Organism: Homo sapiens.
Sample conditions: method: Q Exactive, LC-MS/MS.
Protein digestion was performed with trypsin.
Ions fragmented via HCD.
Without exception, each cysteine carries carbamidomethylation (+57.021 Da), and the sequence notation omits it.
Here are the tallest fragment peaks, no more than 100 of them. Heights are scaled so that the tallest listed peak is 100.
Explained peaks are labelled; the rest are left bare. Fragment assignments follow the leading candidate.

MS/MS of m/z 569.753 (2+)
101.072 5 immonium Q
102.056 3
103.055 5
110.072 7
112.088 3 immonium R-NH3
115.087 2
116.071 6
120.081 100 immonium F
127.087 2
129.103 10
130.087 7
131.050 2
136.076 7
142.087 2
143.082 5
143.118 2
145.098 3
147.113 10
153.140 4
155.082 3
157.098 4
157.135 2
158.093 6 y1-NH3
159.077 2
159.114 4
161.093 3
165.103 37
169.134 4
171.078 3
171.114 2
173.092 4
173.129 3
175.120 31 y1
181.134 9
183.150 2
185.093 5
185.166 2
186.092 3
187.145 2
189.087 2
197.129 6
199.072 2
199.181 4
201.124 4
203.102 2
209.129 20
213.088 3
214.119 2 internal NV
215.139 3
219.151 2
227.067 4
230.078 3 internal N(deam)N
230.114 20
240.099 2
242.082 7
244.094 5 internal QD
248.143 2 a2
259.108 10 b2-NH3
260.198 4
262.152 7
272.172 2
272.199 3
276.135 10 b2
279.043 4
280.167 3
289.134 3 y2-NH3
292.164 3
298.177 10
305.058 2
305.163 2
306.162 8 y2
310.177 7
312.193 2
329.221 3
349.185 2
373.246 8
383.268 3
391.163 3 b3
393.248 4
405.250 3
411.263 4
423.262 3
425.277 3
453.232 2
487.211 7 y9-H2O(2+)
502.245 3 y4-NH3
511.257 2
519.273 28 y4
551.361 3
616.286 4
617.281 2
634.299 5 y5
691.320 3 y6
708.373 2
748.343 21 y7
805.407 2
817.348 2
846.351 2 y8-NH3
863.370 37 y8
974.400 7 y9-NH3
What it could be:
1. FQDGGN(deam)NVMR | 99%
Theoretical neutral mass: 1137.4873 Da
Intensity explained: 46%
Taxon: Homo sapiens
Precursor neutral mass: 1137.491 Da
Residues whose order the peaks leave open: F1-Q2, N7-V8